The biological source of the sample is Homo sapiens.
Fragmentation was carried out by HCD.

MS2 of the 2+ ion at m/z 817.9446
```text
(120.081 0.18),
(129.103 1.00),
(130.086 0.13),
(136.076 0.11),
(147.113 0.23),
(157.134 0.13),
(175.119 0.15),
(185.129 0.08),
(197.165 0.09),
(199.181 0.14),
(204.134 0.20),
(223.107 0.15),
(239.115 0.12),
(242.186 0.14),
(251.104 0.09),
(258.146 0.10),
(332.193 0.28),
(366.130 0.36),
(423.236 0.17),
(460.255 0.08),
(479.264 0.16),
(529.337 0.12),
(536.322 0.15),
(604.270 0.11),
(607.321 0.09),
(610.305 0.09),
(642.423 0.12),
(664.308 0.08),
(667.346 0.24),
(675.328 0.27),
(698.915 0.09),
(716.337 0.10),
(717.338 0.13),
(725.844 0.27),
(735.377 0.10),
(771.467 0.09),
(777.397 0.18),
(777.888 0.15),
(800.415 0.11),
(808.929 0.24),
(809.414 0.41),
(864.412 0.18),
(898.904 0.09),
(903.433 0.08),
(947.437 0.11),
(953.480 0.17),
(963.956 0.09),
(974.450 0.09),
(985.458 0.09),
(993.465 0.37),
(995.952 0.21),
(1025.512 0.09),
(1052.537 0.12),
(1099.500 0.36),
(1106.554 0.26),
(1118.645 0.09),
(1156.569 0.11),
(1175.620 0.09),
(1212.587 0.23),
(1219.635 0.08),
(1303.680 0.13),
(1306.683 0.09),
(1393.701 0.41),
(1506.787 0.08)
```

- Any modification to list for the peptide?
  No, nothing to report.

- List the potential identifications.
  KISSLLEEQFQQGK
Confidence: 0.99

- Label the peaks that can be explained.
  147.11 = y1, 204.13 = y2, 332.19 = y3, 460.26 = y4, 607.32 = y5, 735.38 = y6, 864.41 = y7, 993.47 = y8, 1106.55 = y9, 1219.64 = y10, 1306.68 = y11, 1393.70 = y12, 1506.79 = y13, 242.19 = b2, 529.34 = b5, 642.42 = b6, 771.47 = b7, 1175.62 = b10, 1303.68 = b11, 129.10 = y1-H2O, 130.09 = y1-NH3, 808.93 = p-H2O^2+, 809.41 = p-NH3^2+, 120.08 = F immonium